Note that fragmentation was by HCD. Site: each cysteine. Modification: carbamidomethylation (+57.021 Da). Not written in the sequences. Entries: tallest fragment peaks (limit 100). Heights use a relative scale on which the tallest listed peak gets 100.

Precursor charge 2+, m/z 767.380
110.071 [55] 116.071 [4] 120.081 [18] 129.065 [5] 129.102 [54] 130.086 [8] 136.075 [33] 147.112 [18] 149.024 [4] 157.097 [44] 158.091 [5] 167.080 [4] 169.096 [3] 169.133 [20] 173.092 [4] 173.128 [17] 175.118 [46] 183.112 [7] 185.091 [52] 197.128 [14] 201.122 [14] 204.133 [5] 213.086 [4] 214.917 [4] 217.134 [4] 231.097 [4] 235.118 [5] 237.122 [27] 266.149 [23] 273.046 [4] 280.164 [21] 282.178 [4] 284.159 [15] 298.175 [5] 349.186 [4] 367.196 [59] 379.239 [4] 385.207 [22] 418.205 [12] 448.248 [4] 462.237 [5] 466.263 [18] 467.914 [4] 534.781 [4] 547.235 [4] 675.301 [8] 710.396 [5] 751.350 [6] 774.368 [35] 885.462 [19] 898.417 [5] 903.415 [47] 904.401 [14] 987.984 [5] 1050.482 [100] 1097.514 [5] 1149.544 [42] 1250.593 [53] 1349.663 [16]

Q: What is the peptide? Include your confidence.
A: SPVTVFEVQENER, 99%

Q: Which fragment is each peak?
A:
1050.482  y8
367.196  b4-H2O
1250.593  y10
185.091  b2
903.415  y7
175.118  y1
157.097  a2
1149.544  y9
774.368  y6
266.149  b3-H2O
385.207  b4
280.164  internal PVT-H2O
169.133  internal PV-CO
120.081  imm F
466.263  b5-H2O
173.128  internal VT-CO
1349.663  y11
284.159  b3
197.128  internal PV
201.122  internal VT
418.205  y3
675.301  y5
183.112  internal VT-H2O
298.175  internal PVT
158.091  y1-NH3
167.080  b2-H2O

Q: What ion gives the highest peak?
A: m/z 1050.482 is assigned as y8, that is, the last 8 residues (FEVQENER), charge 1+.

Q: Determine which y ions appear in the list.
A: y1, y3, y5, y6, y7, y8, y9, y10 and y11.

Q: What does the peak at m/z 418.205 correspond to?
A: Assignment for m/z 418.205: y3, i.e. the last 3 residues (NER), charge 1+.

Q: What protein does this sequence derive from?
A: Cadherin-17 (CDH17, Q12864), residues 342 to 354.